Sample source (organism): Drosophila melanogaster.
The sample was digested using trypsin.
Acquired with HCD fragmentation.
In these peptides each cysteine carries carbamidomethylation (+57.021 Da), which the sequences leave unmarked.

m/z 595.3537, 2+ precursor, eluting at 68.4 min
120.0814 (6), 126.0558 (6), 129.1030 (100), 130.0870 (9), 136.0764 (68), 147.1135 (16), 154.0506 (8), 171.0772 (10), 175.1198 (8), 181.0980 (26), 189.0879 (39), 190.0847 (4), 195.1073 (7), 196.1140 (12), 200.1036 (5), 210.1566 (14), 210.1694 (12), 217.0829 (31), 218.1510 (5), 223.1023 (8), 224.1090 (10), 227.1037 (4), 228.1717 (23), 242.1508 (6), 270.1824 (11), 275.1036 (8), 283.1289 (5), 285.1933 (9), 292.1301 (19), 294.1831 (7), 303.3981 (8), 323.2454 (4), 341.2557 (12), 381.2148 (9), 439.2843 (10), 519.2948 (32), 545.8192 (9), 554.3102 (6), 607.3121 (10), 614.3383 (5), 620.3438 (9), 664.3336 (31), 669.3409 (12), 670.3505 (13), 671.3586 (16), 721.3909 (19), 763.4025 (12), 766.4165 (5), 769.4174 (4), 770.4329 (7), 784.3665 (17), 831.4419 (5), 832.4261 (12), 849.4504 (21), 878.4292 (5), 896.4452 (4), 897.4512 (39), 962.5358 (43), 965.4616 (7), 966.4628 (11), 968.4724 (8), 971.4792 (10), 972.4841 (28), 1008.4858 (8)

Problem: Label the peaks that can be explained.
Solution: 147.1135 -> y1 +K | 218.1510 -> y2 +A | 519.2948 -> y5 +PGF | 620.3438 -> y6 +T | 721.3909 -> y7 +T | 849.4504 -> y8 +Q | 962.5358 -> y9 +I | 545.8192 -> y10^2+ +K | 228.1717 -> b2 +VK | 341.2557 -> b3 +I | 129.1030 -> y1-H2O | 130.0870 -> y1-NH3 | 831.4419 -> y8-H2O | 832.4261 -> y8-NH3 | 323.2454 -> b3-H2O | 120.0814 -> F immonium

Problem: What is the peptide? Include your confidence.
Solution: VKIQTTPGFAK (almost certain, 99%)